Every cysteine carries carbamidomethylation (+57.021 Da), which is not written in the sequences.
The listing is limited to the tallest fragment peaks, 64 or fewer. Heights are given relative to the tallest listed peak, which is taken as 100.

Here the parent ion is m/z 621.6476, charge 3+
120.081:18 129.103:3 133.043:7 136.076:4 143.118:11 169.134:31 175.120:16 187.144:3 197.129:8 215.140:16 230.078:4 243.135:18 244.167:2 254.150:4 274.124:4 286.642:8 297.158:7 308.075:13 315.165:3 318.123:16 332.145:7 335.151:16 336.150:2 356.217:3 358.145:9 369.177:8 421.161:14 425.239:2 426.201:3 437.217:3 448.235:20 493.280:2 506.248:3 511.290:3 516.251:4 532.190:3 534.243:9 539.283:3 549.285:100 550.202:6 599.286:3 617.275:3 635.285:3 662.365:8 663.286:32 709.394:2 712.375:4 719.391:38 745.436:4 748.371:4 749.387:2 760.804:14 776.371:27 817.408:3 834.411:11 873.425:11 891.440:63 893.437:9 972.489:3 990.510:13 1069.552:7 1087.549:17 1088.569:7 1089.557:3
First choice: IEICM(ox)LPVGDGITICR
Match confidence: confident
Modified residues: oxidation on M5 | Calculated monoisotopic mass: 1861.9100 Da | Error: +5.9 ppm | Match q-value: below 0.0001 | From protein: Caffeoyl-CoA O-methyltransferase 1 (CCOAOMT1, O49499) | Location: 241-256
Fragment assignments: 133.043 imm. C(cam); 169.134 internal PV-CO; 175.120 y1+; 197.129 internal PV; 215.140 a2+; 230.078 internal GDG; 243.135 b2+; 254.150 internal PVG; 274.124 internal IC; 308.075 internal CM(ox); 318.123 y2-NH3+; 335.151 y2+; 356.217 b3+; 369.177 internal PVGD; 421.161 internal ICM(ox); 426.201 internal PVGDG; 437.217 y8-H2O++; 448.235 y3+; 516.251 b4+; 534.243 internal ICM(ox)L; 539.283 internal PVGDGI; 549.285 y4+; 550.202 internal EICM(ox); 599.286 b5-CH4SO+; 662.365 y5+; 663.286 b5+; 712.375 b6-CH4SO+; 719.391 y6+; 748.371 a6+; 776.371 b6+; 834.411 y7+; 873.425 b7+; 891.440 y8+; 972.489 b8+; 990.510 y9+; 1069.552 y10-H2O+

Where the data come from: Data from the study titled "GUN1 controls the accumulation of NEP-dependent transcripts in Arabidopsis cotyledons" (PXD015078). The sample analysed here came from Arabidopsis thaliana. Experimental condition: strain: Col-0; genotype: wild type; material: seedlings (cotyledons); treatment: none (no lincomycin); time: 6 days after sowing; extract: soluble protein fraction. The peptides come from proteins digested with trypsin. Acquisition was done on Q Exactive.